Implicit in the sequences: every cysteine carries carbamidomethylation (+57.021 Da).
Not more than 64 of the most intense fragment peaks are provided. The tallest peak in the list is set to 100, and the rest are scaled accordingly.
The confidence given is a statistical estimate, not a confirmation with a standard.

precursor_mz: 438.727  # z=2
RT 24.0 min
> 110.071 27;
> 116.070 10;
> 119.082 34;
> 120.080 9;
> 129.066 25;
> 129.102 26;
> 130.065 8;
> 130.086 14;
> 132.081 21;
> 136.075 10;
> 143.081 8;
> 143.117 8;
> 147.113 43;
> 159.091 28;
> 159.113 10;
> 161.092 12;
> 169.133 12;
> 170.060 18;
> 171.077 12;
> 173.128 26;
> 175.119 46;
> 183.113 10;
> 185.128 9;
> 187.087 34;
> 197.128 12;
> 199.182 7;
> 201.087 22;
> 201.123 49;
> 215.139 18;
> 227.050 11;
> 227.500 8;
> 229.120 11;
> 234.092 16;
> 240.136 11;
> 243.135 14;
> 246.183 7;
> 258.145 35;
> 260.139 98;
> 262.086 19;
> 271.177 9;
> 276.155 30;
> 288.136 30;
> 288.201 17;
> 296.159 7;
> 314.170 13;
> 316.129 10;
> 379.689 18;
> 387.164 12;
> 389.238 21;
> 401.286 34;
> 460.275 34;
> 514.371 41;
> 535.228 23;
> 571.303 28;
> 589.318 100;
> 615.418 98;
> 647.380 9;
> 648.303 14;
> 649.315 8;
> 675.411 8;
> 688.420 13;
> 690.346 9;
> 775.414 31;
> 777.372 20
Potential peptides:
#1 TWEALEK (prob. 0.99)
Mods: none
Molecular formula: C40H61N9O13
Calculated mass: 875.4389 Da
Share of listed intensity explained: 37%
Cleavages seen: 5 of 6
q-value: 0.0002
Observed mass: 875.439 Da
Order not fixed by the main ion series: T1-W2
Peak assignments:
* 129.102 = y1-H2O+
* 130.086 = y1-NH3+
* 147.113 = y1+
* 159.091 = Imm-W
* 258.145 = y2-H2O+
* 260.139 = a2+
* 276.155 = y2+
* 288.136 = b2+
* 296.159 = internal EAL-H2O
* 314.170 = internal EAL
* 379.689 = y6-NH3++
* 387.164 = internal WEA
* 389.238 = y3+
* 460.275 = y4+
* 571.303 = y5-H2O+
* 589.318 = y5+

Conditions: Taxon: Bos taurus. The sample: strain: Holstein; material: rumen epithelium. enzyme=trypsin. Which instrument and fragmentation? Q Exactive HF and HCD.